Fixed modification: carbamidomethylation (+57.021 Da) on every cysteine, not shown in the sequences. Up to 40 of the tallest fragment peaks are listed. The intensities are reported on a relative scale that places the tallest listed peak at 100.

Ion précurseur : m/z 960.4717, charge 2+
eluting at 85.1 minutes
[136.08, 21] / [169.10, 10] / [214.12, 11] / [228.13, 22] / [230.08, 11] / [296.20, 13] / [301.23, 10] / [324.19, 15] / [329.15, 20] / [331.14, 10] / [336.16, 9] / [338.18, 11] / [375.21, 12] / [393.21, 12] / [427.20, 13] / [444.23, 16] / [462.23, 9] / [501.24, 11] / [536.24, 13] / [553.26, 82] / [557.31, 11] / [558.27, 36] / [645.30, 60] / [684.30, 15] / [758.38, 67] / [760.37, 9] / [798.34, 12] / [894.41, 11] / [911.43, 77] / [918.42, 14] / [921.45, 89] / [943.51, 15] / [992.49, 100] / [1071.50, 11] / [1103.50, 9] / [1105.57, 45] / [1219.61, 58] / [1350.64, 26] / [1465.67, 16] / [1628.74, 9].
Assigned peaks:
338.18 → y2 +YR
501.24 → y3 +Y
558.27 → y4 +G
645.30 → y5 +S
758.38 → y6 +L
921.45 → y7 +Y
992.49 → y8 +A
1105.57 → y9 +L
1219.61 → y10 +N
1350.64 → y11 +M
1465.67 → y12 +D
324.19 → b3-17
553.26 → b5-17
684.30 → b6-17
911.43 → b8-17
214.12 → VN internal
228.13 → NL internal
230.08 → ND internal
329.15 → VND internal
462.23 → NLAY internal
136.08 → immonium Y
Matches:
- QLVNDMNLAYLSGYYR, near certain
Molecular formula: C86H130N22O26S
Calculated monoisotopic mass: 1918.9247 Da
Intensity explained: 78%
Observed mass: 1918.929 Da

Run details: The material is from Segatella baroniae B14. Cleavage enzyme: trypsin. Fragmentation: HCD; instrument: Q Exactive HF.